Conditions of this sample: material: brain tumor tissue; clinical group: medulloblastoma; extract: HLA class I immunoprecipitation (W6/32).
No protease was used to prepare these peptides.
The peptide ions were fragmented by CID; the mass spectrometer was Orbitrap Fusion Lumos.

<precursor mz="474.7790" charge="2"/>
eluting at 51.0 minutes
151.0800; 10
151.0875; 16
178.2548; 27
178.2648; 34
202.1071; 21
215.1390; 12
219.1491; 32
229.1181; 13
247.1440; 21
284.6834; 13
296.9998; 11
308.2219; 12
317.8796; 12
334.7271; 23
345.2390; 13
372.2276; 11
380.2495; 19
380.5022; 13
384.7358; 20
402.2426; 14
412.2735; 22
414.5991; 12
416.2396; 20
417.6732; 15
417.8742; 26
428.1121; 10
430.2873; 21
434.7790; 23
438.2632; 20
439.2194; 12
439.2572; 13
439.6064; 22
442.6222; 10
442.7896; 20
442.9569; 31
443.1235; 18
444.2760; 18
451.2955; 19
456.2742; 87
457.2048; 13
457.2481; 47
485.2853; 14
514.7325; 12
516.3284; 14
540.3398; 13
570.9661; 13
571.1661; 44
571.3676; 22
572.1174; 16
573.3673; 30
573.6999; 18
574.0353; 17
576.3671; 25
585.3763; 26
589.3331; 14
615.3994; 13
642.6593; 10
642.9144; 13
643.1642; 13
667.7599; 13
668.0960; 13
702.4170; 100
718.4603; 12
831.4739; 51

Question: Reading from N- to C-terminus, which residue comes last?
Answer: Valine [V].

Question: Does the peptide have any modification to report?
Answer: None.

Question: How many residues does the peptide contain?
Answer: Length: 8 residues.

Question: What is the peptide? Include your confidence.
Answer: VFLRVSEV, 99%

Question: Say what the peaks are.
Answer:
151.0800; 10 [unknown]
151.0875; 16 [unknown]
178.2548; 27 [unknown]
178.2648; 34 [unknown]
202.1071; 21 [unknown]
215.1390; 12 [unknown]
219.1491; 32 [a2]
229.1181; 13 [y2-H2O]
247.1440; 21 [b2]
284.6834; 13 [unknown]
296.9998; 11 [unknown]
308.2219; 12 [unknown]
317.8796; 12 [unknown]
334.7271; 23 [unknown]
345.2390; 13 [unknown]
372.2276; 11 [unknown]
380.2495; 19 [unknown]
380.5022; 13 [unknown]
384.7358; 20 [unknown]
402.2426; 14 [unknown]
412.2735; 22 [unknown]
414.5991; 12 [unknown]
416.2396; 20 [b7++]
417.6732; 15 [unknown]
417.8742; 26 [unknown]
428.1121; 10 [unknown]
430.2873; 21 [unknown]
434.7790; 23 [unknown]
438.2632; 20 [unknown]
439.2194; 12 [unknown]
439.2572; 13 [unknown]
439.6064; 22 [unknown]
442.6222; 10 [unknown]
442.7896; 20 [unknown]
442.9569; 31 [unknown]
443.1235; 18 [unknown]
444.2760; 18 [unknown]
451.2955; 19 [unknown]
456.2742; 87 [unknown]
457.2048; 13 [unknown]
457.2481; 47 [unknown]
485.2853; 14 [unknown]
514.7325; 12 [unknown]
516.3284; 14 [b4]
540.3398; 13 [unknown]
570.9661; 13 [unknown]
571.1661; 44 [unknown]
571.3676; 22 [unknown]
572.1174; 16 [unknown]
573.3673; 30 [unknown]
573.6999; 18 [unknown]
574.0353; 17 [unknown]
576.3671; 25 [unknown]
585.3763; 26 [unknown]
589.3331; 14 [y5]
615.3994; 13 [b5]
642.6593; 10 [unknown]
642.9144; 13 [unknown]
643.1642; 13 [unknown]
667.7599; 13 [unknown]
668.0960; 13 [unknown]
702.4170; 100 [unknown]
718.4603; 12 [unknown]
831.4739; 51 [b7]

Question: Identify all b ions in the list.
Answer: b2, b4, b5 and b7.

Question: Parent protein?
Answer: Transcriptional regulator protein Pur-beta (PURB, Q96QR8), residues 243 to 250.

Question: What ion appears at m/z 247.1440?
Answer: The peak at m/z 247.1440 comes from b2, that is, the first 2 residues (VF), charge 1+.